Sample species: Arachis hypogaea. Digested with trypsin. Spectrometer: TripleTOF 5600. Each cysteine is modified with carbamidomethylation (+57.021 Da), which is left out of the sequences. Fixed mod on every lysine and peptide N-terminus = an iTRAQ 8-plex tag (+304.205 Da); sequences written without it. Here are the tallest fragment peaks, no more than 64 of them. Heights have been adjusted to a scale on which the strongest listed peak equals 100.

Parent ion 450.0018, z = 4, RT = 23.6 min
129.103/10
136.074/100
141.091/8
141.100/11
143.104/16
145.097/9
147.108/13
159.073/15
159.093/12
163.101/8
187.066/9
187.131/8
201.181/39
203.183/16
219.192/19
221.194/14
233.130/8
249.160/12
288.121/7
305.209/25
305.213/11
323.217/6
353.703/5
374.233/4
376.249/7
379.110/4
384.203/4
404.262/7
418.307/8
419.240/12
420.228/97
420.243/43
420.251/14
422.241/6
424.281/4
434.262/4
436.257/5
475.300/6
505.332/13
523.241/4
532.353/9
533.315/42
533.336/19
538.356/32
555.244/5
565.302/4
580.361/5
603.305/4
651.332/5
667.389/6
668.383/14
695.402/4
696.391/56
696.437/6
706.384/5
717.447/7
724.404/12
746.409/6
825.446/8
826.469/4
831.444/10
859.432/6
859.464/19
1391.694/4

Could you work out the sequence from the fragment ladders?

Neutral precursor mass: 1795.978 Da, from m/z 450.0018 at charge 4+.

Series: y; read from: C-terminus; start: water plus a proton (19.018):
y2 538.356: +519.338 = possibly K(+304.21) + S (order not shown)
y3 667.389: +129.033 = E
y4 724.404: +57.015 = G
y5 825.446: +101.042 = T
Last y ion to whole peptide (MH+): 971.54 = an unresolved gap

Stepping through the b ions from the N-terminus, beginning from a proton (1.007):
b1 420.243: +419.236 = D with the terminal +304.21
b2 533.315: +113.072 = L/I
b3 696.391: +163.076 = Y
b4 859.464: +163.073 = Y

b 859.464 plus y 825.446 differs from the neutral mass plus two protons by 113.08 = L/I

These steps get as far as DLYYLTGE(519.338 Da), leaving the gaps open. I and L are not distinguished.

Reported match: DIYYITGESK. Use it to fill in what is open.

SK[iTRAQ8plex] weighs 519.332, for the gap of 519.338.
Total: 1795.982 Da calculated, 1795.978 Da from the precursor.

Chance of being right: 99%
Peak annotations: immonium Y at 136.074 | int. TGE at 288.121 | tag ion at 305.213 | y(4)-H2O++ at 353.703 | b(1) at 420.243 | a(2) at 505.332 | b(2) at 533.315 | y(2) at 538.356 | y(3) at 667.389 | a(3) at 668.383 | b(3) at 696.391 | y(4) at 724.404 | y(5) at 825.446 | b(4) at 859.464